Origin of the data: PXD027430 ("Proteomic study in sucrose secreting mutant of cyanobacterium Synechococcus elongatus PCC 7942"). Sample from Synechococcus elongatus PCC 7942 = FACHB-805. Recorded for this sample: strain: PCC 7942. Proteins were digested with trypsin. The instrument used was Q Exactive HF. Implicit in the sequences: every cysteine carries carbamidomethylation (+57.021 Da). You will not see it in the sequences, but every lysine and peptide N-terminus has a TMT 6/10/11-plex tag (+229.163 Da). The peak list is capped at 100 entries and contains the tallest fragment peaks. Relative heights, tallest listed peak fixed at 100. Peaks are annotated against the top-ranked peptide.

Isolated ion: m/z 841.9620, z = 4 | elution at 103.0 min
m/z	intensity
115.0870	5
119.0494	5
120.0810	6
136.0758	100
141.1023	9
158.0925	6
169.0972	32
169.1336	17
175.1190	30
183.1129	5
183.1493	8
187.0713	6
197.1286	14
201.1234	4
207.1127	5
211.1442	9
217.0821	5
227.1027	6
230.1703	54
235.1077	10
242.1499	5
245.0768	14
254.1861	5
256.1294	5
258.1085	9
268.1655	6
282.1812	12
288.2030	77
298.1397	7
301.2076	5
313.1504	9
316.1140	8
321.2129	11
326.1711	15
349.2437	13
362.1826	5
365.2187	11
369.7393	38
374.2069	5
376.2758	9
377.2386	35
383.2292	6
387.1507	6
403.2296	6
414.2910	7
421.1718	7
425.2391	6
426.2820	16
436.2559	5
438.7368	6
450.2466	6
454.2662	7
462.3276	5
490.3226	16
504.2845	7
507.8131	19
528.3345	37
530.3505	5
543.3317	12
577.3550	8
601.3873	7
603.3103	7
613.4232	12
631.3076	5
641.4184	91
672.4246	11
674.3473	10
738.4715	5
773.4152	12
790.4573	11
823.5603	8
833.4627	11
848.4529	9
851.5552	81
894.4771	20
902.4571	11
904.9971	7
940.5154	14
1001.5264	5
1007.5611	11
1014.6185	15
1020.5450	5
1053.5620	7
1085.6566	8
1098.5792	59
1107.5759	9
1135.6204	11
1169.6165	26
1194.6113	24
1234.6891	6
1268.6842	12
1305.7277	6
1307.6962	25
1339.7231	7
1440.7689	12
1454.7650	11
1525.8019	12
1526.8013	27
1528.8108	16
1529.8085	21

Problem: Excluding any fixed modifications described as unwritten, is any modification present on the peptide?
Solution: No.

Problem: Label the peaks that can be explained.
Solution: 136.0758 imm Y | 141.1023 internal-PA-CO | 158.0925 y1-NH3 | 169.0972 internal-PA | 169.1336 internal-PV-CO | 175.1190 y1 | 183.1493 internal-LP-CO | 187.0713 internal-AD | 197.1286 internal-PV | 207.1127 internal-YA-CO | 211.1442 internal-LP | 217.0821 internal-DE-CO | 230.1703 whole tag | 235.1077 internal-YA | 242.1499 internal-AVA | 245.0768 internal-DE | 256.1294 internal-SPA | 258.1085 internal-AAD | 268.1655 internal-VAP | 282.1812 internal-PAI | 288.2030 y2 | 301.2076 b1 | 313.1504 internal-GSPA | 316.1140 internal-ADE | 326.1711 internal-PVE | 374.2069 internal-PLY | 383.2292 internal-PAIT | 387.1507 internal-AADE | 403.2296 y3 | 414.2910 b2 | 421.1718 internal-YAAD | 425.2391 internal-PVEV | 454.2662 internal-PAITA | 528.3345 b3 | 603.3103 y5 | 613.4232 a4 | 631.3076 internal-PLYAAD | 641.4184 b4 | 674.3473 y6 | 738.4715 b5 | 773.4152 y7 | 823.5603 a6 | 851.5552 b6 | 902.4571 y8 | 904.9971 y18^2 | 1001.5264 y9 | 1014.6185 b7 | 1085.6566 b8 | 1098.5792 y10 | 1169.6165 y11 | 1268.6842 y12 | 1339.7231 y13 | 1440.7689 y14

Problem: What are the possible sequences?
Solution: ALNLPLYAADEVGSPAITAVAPVEVAAEDIR, probability 0.99